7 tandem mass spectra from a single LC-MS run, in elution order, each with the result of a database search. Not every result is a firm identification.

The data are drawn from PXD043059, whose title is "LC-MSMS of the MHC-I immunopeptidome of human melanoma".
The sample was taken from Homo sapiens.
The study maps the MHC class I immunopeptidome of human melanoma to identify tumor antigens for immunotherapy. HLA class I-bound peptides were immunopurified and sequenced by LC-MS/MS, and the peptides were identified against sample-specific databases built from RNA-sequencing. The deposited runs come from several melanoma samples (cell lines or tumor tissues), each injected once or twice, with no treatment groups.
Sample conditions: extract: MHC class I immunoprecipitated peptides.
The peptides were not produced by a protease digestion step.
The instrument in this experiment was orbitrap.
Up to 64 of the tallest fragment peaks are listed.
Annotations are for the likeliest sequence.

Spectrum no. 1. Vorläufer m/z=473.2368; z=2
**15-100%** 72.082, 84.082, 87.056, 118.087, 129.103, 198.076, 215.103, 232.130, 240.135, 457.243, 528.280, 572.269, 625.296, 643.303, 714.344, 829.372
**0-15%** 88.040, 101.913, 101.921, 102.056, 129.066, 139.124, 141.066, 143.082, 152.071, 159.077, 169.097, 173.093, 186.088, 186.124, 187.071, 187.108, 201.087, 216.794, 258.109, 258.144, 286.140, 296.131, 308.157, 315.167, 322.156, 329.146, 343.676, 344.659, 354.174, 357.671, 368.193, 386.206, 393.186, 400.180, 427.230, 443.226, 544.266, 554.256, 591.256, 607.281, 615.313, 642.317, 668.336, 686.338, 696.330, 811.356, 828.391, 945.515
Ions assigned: 72.08 (imm. V), 84.08 (imm. K-NH3), 87.06 (imm. N), 102.06 (imm. E), 118.09 (y1), 129.07 (int. GA), 143.08 (int. AA), 159.08 (a2), 173.09 (int. AE-CO), 186.09 (int. AN), 186.12 (int. KG), 187.07 (b2), 201.09 (int. AE), 215.10 (y2-NH3), 232.13 (y2), 240.14 (int. EK-H2O), 258.11 (int. GAE), 258.14 (int. EK), 286.14 (y3-NH3), 315.17 (b3), 322.16 (b7 2+), 329.15 (int. GAEA), 354.17 (b4-H2O), 357.67 (b8 2+), 386.21 (int. EKGA), 443.23 (b5), 554.26 (b6-H2O), 572.27 (b6), 615.31 (a7), 625.30 (b7-H2O), 643.30 (b7), 696.33 (b8-H2O), 714.34 (b8), 811.36 (b9-NH3), 828.39 (b9)
Peptide: GEKGAEAANV (confident)
Molecular formula: C38H64N12O16; Precursor mass error: +2.9 ppm; Measured neutral mass: 944.459 Da

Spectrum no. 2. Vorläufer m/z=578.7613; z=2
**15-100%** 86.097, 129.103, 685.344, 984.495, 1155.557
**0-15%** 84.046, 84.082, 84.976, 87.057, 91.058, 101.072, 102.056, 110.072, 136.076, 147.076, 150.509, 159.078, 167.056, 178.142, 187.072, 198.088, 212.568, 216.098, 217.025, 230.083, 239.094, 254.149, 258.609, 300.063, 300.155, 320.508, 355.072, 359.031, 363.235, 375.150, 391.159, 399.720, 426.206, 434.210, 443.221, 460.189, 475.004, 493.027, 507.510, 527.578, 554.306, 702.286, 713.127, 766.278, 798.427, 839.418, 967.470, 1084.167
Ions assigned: no assignments
Peptide: none found
Measured neutral mass: 1155.508 Da

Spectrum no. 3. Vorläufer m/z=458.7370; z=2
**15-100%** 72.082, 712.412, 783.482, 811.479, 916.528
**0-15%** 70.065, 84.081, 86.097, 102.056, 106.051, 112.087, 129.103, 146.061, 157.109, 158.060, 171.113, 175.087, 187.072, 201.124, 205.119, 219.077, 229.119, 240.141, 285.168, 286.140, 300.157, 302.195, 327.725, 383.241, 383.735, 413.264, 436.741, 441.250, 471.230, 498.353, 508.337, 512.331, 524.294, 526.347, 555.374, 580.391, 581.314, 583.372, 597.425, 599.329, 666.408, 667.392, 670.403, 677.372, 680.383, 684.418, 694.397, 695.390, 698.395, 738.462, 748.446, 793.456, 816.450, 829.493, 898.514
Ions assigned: no assignments
Peptide: not identified
Measured neutral mass: 915.459 Da

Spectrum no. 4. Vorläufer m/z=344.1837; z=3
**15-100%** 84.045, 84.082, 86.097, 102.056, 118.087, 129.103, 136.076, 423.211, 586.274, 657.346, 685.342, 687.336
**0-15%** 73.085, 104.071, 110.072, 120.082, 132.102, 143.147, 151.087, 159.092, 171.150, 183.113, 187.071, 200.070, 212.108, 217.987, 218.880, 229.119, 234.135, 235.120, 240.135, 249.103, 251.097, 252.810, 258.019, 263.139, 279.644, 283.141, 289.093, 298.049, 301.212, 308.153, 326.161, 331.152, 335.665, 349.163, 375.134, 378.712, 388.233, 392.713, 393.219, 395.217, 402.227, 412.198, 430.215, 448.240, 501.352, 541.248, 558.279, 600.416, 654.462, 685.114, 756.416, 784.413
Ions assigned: 84.05 (imm. E-H2O), 102.06 (imm. E), 110.07 (imm. H), 118.09 (y1), 136.08 (imm. Y), 212.11 (b3 2+), 229.12 (y2-H2O), 263.14 (int. YV), 392.71 (b6 2+), 395.22 (a3), 423.21 (b3), 558.28 (a4), 586.27 (b4), 657.35 (a5), 685.34 (b5), 756.42 (a6), 784.41 (b6)
Peptide: REHYVVEV (fairly confident)
Molecular formula: C46H71N13O14; Precursor mass error: +4.8 ppm; Protein match: Inositol polyphosphate 4-phosphatase type II (INPP4B, O15327); Measured neutral mass: 1029.529 Da

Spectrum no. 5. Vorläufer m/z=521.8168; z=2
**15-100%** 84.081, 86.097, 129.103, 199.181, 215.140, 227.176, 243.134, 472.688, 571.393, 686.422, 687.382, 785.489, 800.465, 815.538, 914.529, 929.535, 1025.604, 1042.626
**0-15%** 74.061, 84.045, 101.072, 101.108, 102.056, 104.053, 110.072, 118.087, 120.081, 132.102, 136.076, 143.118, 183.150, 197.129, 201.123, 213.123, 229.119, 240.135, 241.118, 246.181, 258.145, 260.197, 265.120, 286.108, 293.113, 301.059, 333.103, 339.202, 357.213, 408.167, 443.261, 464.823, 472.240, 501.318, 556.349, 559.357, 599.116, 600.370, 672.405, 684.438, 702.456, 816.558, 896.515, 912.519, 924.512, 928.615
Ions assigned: 84.05 (imm. E-H2O), 84.08 (imm. K-NH3), 86.10 (imm. L/I), 101.11 (a1), 102.06 (imm. E), 132.10 (y1), 240.14 (b2-H2O), 241.12 (b2-NH3), 258.15 (b2), 339.20 (b3-H2O), 357.21 (b3), 472.24 (b4), 571.39 (y5), 686.42 (y6), 785.49 (y7), 896.52 (y8-H2O), 914.53 (y8), 1042.63 (parent)
Peptide: KEVDGLLRI (fairly confident)
Molecular formula: C46H83N13O14; Precursor mass error: +0.8 ppm; Protein match: DnaJ homolog subfamily C member 10 (DNAJC10, Q8IXB1); Measured neutral mass: 1041.619 Da

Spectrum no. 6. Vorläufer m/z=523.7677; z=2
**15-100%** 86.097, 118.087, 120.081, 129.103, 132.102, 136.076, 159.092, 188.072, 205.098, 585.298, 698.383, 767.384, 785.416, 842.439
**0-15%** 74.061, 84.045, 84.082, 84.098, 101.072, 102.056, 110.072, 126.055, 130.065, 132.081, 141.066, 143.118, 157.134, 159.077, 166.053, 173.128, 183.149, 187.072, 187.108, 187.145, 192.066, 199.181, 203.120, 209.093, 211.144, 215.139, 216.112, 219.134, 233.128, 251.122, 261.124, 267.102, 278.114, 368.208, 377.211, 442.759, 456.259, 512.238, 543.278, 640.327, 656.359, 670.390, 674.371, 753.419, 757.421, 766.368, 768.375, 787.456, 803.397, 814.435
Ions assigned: 84.05 (imm. E-H2O), 86.10 (imm. L/I), 102.06 (imm. E), 159.09 (imm. W), 205.10 (y1), 456.26 (b4), 585.30 (b5), 670.39 (a6), 698.38 (b6), 757.42 (a7), 785.42 (b7), 842.44 (b8)
Peptide: RLADELSGW (fairly confident)
Molecular formula: C46H71N13O15; Precursor mass error: +1.5 ppm; Protein match: Cyclic AMP-dependent transcription factor ATF-6 beta (ATF6B, Q99941); Measured neutral mass: 1045.521 Da

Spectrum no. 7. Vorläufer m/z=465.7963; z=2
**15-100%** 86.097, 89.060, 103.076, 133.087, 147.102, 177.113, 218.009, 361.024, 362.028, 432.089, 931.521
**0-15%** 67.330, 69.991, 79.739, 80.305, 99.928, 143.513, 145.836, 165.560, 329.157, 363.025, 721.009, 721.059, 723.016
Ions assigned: no assignments
Peptide: not identified
Measured neutral mass: 929.578 Da